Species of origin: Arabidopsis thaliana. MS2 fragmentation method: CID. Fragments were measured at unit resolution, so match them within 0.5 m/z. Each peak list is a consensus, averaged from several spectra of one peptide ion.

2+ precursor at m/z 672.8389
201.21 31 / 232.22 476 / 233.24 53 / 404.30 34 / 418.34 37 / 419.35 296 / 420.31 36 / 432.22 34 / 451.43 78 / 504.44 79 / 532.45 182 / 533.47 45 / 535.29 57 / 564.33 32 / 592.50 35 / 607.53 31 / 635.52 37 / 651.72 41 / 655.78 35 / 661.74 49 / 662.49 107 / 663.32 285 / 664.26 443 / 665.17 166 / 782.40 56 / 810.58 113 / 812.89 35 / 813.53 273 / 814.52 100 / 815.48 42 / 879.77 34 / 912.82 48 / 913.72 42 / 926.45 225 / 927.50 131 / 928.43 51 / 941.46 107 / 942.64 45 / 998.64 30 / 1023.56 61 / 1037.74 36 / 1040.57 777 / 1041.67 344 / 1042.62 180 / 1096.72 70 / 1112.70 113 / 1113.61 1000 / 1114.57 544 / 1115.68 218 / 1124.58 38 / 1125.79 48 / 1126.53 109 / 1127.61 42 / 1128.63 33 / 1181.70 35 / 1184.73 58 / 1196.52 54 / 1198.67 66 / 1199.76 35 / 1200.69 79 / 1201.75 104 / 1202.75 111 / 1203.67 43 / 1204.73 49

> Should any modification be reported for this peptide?
Yes: an iTRAQ 8-plex tag on the N-terminus.

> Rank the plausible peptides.
[+304.2054]-NIMFMGDGR
Chance of being right: 0.99
Runners-up: none in contention

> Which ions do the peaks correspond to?
232.22: y2
404.30: y4
419.35: b1
420.31: b1 isotope
504.44: a2
532.45: b2
533.47: b2 isotope
535.29: y5
635.52: a3
663.32: b3
664.26: prec-H2O++
810.58: b4
813.53: y7
814.52: y7 isotope
926.45: y8
927.50: y8 isotope
941.46: b5
942.64: b5 isotope
998.64: b6
1113.61: b7
1114.57: b7 isotope

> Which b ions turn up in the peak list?
b1, b2, b3, b4, b5, b6 and b7.